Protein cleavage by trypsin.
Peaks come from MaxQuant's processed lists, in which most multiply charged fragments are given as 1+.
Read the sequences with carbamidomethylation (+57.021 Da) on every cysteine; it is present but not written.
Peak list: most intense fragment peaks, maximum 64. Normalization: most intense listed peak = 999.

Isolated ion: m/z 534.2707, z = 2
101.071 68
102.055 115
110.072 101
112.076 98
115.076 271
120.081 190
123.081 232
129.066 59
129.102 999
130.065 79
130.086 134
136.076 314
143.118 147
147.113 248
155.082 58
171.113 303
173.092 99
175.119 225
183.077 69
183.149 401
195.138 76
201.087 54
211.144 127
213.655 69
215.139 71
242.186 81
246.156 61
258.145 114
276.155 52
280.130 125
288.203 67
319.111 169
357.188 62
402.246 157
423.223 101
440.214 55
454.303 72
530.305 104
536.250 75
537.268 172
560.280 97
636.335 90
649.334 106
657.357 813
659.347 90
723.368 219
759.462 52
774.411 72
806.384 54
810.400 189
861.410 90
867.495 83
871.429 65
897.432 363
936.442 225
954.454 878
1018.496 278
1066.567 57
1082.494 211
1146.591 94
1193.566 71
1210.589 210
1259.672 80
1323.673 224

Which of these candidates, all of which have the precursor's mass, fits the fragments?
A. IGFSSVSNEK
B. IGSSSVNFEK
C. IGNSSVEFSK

B, peptide IGSSSVNFEK. Matched b and y ions per candidate: 5 for A, 11 for B and 4 for C.

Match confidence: 0.99
Annotated peaks:
mz,ion
102.06,imm(E)
120.08,imm(F)
129.10,y1-H2O
130.09,y1-NH3
143.12,a2
147.11,y1
171.11,b2
258.15,b3
276.16,y2
423.22,y3
440.21,y8-H2O^2
537.27,y4
636.34,y5
723.37,y6
810.40,y7
897.43,y8
936.44,y9-H2O
954.45,y9